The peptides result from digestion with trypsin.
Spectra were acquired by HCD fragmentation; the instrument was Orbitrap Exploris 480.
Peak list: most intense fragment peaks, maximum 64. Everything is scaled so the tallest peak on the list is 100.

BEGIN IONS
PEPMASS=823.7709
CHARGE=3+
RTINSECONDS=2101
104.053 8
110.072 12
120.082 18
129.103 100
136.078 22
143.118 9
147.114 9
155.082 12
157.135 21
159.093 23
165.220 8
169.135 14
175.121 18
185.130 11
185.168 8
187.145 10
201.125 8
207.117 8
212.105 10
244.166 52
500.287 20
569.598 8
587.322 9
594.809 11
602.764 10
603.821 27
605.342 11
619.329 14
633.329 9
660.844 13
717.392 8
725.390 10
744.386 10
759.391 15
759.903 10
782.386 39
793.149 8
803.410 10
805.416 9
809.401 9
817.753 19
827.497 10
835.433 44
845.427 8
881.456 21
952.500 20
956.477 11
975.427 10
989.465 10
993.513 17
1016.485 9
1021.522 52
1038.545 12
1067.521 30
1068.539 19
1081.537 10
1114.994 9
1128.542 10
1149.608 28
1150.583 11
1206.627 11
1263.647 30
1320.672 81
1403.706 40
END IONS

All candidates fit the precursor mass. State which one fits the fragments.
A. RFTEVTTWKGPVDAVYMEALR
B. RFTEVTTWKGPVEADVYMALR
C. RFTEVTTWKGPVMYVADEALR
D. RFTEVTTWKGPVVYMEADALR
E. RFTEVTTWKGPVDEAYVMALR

RFTEVTTWKGPVDAVYMEALR (A). Count of matched b and y ions: 16 for A, 11 for B, 11 for C, 11 for D and 13 for E.

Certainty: strong, 90%
Annotated peaks: 175.12 -> y1 +R; 619.33 -> y5; 782.39 -> y6 +Y; 881.46 -> y7 +V; 952.50 -> y8 +A; 1067.52 -> y9 +D; 1263.65 -> y11 +PV; 1320.67 -> y12 +G; 660.84 -> y12 2+; 633.33 -> b5; 835.43 -> b7 +TT; 1021.52 -> b8 +W; 1149.61 -> b9 +K; 1206.63 -> b10 +G; 603.82 -> b10 2+; 759.39 -> b13 2+ +PVD; 809.40 -> y14-NH3 2+; 594.81 -> b10-H2O 2+; 605.34 -> a5; 993.51 -> a8; 817.75 -> precursor-H2O 3+; 155.08 -> GP internal; 157.14 -> AL-CO internal; 185.13 -> AL internal; 201.13 -> VT internal; 104.05 -> imm(M); 120.08 -> imm(F); 136.08 -> imm(Y); 159.09 -> imm(W)